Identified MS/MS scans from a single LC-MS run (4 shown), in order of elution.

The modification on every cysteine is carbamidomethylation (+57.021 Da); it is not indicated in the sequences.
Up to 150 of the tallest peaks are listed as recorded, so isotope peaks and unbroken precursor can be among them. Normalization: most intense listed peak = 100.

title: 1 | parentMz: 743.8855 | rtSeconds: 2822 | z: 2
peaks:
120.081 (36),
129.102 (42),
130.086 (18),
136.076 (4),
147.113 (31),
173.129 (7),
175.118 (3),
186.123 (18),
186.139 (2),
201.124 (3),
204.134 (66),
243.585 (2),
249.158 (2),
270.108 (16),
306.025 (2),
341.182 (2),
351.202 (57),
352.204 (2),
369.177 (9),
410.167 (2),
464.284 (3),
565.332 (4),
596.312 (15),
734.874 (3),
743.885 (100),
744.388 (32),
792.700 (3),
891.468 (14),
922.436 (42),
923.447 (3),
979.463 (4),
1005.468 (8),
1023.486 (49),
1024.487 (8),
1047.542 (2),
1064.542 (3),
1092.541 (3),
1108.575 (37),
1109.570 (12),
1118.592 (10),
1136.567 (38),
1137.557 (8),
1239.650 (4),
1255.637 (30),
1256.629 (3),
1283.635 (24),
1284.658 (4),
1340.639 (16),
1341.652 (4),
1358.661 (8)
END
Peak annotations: [(147.113, "y(1) +K"), (204.134, "y(2) +G"), (351.202, "y(3) +F"), (464.284, "y(4) +I"), (565.332, "y(5) +T"), (922.436, "b(8)"), (1023.486, "b(9) +T"), (1136.567, "b(10) +I"), (1283.635, "b(11) +F"), (129.102, "y(1)-H2O"), (130.086, "y(1)-NH3"), (186.123, "y(2)-H2O"), (1005.468, "b(9)-H2O"), (1108.575, "a(10)"), (1255.637, "a(11)"), (734.874, "prec-H2O^2"), (743.885, "prec^2"), (120.081, "Imm-F"), (352.204, "y(3) 13C"), (744.388, "prec^2 13C"), (923.447, "b(8) 13C"), (1024.487, "b(9) 13C"), (1109.570, "a(10) 13C")]
Top hit: ADELNNKHTIFGK, fairly confident
Modified residues: none | Precursor error: -0.8 ppm | Bonds covered: 5 of 12 | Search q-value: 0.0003 | Neutral mass: 1485.756 Da

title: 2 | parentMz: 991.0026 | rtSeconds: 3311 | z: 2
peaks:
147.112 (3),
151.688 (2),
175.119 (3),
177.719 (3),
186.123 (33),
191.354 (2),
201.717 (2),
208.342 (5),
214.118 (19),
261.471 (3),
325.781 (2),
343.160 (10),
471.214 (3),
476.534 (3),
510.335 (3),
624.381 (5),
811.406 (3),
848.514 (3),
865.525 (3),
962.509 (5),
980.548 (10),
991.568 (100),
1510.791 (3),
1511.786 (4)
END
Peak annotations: [(147.112, "y(1) +K"), (510.335, "y(4) +HLL"), (624.381, "y(5) +N"), (865.525, "y(7) +QL"), (980.548, "y(8) +D"), (1510.791, "y(13)"), (214.118, "b(2) +NV"), (343.160, "b(3) +E"), (471.214, "b(4) +Q"), (811.406, "y(14)-NH3^2"), (186.123, "a(2)"), (1511.786, "y(13) 13C")]
Top hit: NVEQSSDLQDQLNHLLK, confident
Modified residues: none | Precursor error: -0.3 ppm | Bonds covered: 8 of 16 | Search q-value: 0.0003 | Neutral mass: 1979.991 Da

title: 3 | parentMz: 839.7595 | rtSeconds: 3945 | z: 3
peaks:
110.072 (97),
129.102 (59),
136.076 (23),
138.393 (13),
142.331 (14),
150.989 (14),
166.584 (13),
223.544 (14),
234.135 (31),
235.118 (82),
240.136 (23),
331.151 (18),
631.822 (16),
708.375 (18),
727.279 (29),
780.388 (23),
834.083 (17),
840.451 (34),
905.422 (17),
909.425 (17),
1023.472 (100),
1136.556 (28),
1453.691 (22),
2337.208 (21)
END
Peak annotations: [(780.388, "y(6)"), (909.425, "y(7) +E"), (1023.472, "y(8) +N"), (1136.556, "y(9) +I"), (1453.691, "y(12) +DTT"), (235.118, "b(2) +HP"), (708.375, "b(6)"), (331.151, "b(3)-H2O"), (834.083, "prec-NH3^3"), (110.072, "Imm-H")]
Top hit: HPNFLVVEKDTTINEIEDTFR, fairly confident
Modified residues: none | Precursor error: +0.8 ppm | Bonds covered: 7 of 20 | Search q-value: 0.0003 | Neutral mass: 2516.257 Da

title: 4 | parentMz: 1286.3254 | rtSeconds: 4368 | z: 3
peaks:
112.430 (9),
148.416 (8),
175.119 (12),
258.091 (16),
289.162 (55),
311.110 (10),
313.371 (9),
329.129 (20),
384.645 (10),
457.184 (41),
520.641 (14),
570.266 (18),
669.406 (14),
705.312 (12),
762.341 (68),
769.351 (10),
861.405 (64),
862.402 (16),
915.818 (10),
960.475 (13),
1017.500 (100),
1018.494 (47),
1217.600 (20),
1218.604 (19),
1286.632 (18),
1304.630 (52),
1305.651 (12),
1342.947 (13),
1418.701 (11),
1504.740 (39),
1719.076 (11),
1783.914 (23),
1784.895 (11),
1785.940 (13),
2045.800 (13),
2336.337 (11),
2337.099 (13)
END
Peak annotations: [(175.119, "y(1) +R"), (289.162, "y(2) +N"), (705.312, "y(6)"), (762.341, "y(7) +G"), (861.405, "y(8) +V"), (960.475, "y(9) +V"), (1017.500, "y(10) +G"), (1217.600, "y(12) +SI"), (1304.630, "y(13) +S"), (1504.740, "y(15) +SI"), (669.406, "b(6)"), (1783.914, "b(18)"), (1784.895, "b(36)^2"), (258.091, "int. PC"), (329.129, "int. PCA"), (457.184, "int. PCAQ"), (570.266, "int. PCAQL"), (862.402, "y(8) 13C"), (1018.494, "y(10) 13C"), (1218.604, "y(12) 13C")]
Top hit: VNVTVRPGLAMALSGSTEPCAQLSISSIGVVGTAEDNR, fairly confident
Modified residues: only the fixed ones | Precursor error: +2.2 ppm | Bonds covered: 12 of 37 | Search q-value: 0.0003 | Neutral mass: 3855.954 Da

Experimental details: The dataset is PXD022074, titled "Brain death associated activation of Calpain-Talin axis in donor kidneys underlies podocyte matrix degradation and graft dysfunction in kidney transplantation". organism=Homo sapiens. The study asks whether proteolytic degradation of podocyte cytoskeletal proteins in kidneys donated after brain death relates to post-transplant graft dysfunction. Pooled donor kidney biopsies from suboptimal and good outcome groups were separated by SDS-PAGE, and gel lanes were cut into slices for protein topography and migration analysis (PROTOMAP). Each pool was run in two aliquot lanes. Conditions of this sample: run type: fraction series; material: kidney cortex biopsy, pooled; fraction: gel slice 23. Peptides were generated by digestion with trypsin. Measured on Q Exactive HF.